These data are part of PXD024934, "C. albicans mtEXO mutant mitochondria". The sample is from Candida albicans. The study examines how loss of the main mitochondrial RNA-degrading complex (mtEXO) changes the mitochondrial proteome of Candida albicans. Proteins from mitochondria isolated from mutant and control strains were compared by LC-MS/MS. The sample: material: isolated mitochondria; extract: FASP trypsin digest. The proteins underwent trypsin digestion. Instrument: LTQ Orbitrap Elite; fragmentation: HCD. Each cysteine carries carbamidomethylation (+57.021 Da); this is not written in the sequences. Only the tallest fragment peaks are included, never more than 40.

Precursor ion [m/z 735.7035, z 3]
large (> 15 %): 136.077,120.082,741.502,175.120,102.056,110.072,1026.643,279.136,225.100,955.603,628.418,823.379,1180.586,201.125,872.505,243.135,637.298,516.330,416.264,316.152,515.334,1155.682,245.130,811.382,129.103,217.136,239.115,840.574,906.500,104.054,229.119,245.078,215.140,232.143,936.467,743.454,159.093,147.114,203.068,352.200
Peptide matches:
#1 THIMDVGGLTPFLWGFEER (90%)
Formula: C102H149N25O28S
Theoretical neutral mass: 2204.0725 Da
Error: +7.3 ppm
Matched intensity: 35%
Bonds covered: 8 of 18
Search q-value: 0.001
Taxon: Candida albicans
Measured neutral mass: 2204.089 Da
Ions assigned: 102.056 is imm. E, 104.054 is imm. M, 110.072 is imm. H, 120.082 is imm. F, 159.093 is imm. W, 175.120 is y1, 239.115 is b2, 352.200 is b3, 637.298 is y5, 811.382 is b8, 823.379 is y6, 936.467 is y7, 1180.586 is y9